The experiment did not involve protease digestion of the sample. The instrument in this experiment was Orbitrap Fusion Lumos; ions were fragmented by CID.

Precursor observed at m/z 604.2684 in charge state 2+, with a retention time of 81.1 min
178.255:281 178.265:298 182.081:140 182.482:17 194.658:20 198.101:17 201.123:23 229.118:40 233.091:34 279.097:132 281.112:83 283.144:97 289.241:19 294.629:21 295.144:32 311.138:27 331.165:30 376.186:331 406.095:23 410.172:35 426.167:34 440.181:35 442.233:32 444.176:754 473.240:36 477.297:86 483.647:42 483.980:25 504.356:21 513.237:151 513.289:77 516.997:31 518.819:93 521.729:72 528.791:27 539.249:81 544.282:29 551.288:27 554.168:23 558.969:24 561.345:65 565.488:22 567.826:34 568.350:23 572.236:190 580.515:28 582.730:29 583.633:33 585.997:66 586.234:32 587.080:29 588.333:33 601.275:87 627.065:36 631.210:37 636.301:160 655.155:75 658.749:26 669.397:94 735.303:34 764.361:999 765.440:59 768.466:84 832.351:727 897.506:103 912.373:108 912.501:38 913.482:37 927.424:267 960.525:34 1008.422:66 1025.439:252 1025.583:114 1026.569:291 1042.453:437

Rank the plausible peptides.
#1 VEFPYQYDF: 99%

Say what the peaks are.
281.11: y2, 444.18: y3, 572.24: y4, 735.30: y5, 832.35: y6, 229.12: b2, 376.19: b3, 473.24: b4, 636.30: b5, 764.36: b6, 927.42: b7, 1042.45: b8, 426.17: y3-H2O, 201.12: a2, 279.10: int YD
Probable second peptide in the scan: FYEVFKVLY [z=2] - 182.08: y1, 311.14: b2, 440.18: b3, 539.25: b4, 669.40: y5, 768.47: y6, 897.51: y7, 913.48: b7, 1026.57: b8